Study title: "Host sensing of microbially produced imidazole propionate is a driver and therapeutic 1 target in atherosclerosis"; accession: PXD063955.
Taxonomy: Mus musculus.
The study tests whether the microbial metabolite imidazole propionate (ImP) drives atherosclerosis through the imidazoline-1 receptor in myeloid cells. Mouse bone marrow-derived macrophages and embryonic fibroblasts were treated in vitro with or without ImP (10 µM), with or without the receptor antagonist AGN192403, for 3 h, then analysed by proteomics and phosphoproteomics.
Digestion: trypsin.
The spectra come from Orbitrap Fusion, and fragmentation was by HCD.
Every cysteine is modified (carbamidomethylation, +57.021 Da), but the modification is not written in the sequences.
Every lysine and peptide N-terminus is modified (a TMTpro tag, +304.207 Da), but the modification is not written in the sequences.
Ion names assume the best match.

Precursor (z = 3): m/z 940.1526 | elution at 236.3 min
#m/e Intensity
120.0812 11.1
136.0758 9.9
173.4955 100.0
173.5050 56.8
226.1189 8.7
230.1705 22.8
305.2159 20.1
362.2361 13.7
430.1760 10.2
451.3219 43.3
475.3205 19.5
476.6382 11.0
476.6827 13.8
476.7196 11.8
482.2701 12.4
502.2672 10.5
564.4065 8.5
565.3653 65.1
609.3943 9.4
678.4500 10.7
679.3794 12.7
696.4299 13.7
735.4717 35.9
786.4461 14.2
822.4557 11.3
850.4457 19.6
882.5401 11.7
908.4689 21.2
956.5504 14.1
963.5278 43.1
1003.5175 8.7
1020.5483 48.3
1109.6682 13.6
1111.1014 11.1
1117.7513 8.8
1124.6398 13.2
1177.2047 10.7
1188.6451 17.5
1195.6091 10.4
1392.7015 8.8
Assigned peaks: y1 = 451.32; y2 = 565.37; y3 = 678.45; y4 = 735.47; y5 = 882.54; y8 = 1109.67; b1 = 362.24; b2 = 475.32; b4 = 679.38; b6 = 850.45; b7 = 963.53; b8 = 1020.55; b10 = 1188.65; b12 = 1392.70; b6-CH4SO = 786.45; b8-CH4SO = 956.55; b8-NH3 = 1003.52; b10-CH4SO = 1124.64; GPA internal = 226.12; PAGM[Oxidation]G internal = 430.18; Imm-F = 120.08; intact tag = 305.22
Candidate peptides:
* GIGM[Oxidation]GNLGPAGM[Oxidation]GMEGIGFGINK: probable, 85%
* GIGM[Oxidation]GNLGPAGMGM[Oxidation]EGIGFGINK: unlikely, 15%
Bond coverage: 14 of 22; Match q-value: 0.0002; Protein's organism: Mus musculus; Measured neutral mass: 2817.436 Da; Residues whose order the peaks leave open: G3-M4, G5-N6, P9-A10, G11-M12, G13-E15, G16-G18